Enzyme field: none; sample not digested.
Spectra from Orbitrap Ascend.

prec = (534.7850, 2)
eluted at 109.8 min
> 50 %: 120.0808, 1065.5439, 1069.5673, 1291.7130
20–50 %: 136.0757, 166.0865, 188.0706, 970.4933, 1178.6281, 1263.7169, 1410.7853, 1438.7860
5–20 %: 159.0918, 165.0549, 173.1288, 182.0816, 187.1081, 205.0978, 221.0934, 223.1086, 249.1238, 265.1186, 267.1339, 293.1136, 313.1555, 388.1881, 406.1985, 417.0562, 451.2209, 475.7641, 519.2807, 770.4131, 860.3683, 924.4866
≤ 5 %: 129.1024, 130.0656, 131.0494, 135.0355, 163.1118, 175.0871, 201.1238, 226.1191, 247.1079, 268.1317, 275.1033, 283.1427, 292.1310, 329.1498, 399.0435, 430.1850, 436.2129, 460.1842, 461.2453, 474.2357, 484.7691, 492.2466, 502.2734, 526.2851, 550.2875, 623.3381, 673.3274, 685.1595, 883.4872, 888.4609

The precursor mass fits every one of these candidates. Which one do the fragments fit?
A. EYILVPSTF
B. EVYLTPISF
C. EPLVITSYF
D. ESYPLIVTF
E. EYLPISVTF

Option A.

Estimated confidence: secure, 99%
What each peak is:
166.0865 → y1
267.1339 → y2
451.2209 → y4
550.2875 → y5
293.1136 → b2
406.1985 → b3
519.2807 → b4
249.1238 → y2-H2O
275.1033 → b2-H2O
388.1881 → b3-H2O
265.1186 → a2
120.0808 → imm. F
136.0757 → imm. Y